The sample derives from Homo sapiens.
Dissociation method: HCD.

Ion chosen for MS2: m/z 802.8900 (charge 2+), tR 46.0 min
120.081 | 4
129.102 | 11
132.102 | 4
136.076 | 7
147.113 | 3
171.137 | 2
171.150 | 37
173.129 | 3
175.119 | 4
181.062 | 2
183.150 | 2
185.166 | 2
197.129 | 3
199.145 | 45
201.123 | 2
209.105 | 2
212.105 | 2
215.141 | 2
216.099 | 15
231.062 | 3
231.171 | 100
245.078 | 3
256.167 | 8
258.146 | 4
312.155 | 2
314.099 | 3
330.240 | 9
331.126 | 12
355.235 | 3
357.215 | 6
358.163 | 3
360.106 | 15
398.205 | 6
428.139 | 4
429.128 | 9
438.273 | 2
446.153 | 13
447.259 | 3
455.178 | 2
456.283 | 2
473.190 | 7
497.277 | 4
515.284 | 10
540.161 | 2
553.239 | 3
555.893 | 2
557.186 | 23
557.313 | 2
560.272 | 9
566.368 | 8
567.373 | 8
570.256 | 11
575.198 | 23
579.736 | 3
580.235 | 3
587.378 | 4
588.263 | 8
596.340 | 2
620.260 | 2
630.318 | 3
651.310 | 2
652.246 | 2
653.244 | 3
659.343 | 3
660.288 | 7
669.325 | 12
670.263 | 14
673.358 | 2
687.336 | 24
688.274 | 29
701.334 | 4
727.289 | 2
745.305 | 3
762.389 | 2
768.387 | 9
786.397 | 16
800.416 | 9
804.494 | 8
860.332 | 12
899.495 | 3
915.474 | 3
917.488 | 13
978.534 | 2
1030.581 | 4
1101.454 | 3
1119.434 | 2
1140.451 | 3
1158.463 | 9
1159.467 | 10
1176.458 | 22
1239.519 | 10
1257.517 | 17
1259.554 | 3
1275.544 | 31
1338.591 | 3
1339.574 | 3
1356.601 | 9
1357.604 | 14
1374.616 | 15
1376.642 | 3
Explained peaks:
| m/z | ion |
|---|---|
| 132.102 | y1 |
| 231.171 | y2 |
| 330.240 | y3 |
| 587.378 | y6 |
| 917.488 | y10 |
| 1030.581 | y11 |
| 216.099 | b2 |
| 331.126 | b3 |
| 446.153 | b4 |
| 575.198 | b5 |
| 688.274 | b6 |
| 745.305 | b7 |
| 860.332 | b8 |
| 1119.434 | b11 |
| 1176.458 | b12 |
| 1275.544 | b13 |
| 1374.616 | b14 |
| 899.495 | y10-18 |
| 314.099 | b3-17 |
| 428.139 | b4-18 |
| 429.128 | b4-17 |
| 557.186 | b5-18 |
| 670.263 | b6-18 |
| 727.289 | b7-18 |
| 1158.463 | b12-18 |
| 1257.517 | b13-18 |
| 1356.601 | b14-18 |
| 660.288 | a6 |
| 171.150 | internal VV-28 |
| 199.145 | internal VV |
| 231.062 | internal DD |
| 245.078 | internal DE |
| 256.167 | internal GVV |
| 258.146 | internal TGV |
| 355.235 | internal GVVV |
| 357.215 | internal TGVV |
| 358.163 | internal DEI |
| 360.106 | internal DDE |
| 473.190 | internal DDEI |
| 1159.467 | b12-18+i |
| 1357.604 | b14-18+i |
Proposed peptides:
- SQDDEIGDGTTGVVVL (prob. 99%)
Mods: none; Matched intensity: 67%; Bond coverage: 13 of 15; Protein: T-complex protein 1 subunit epsilon (CCT5, P48643); Residues: 97-112; Taxon: Homo sapiens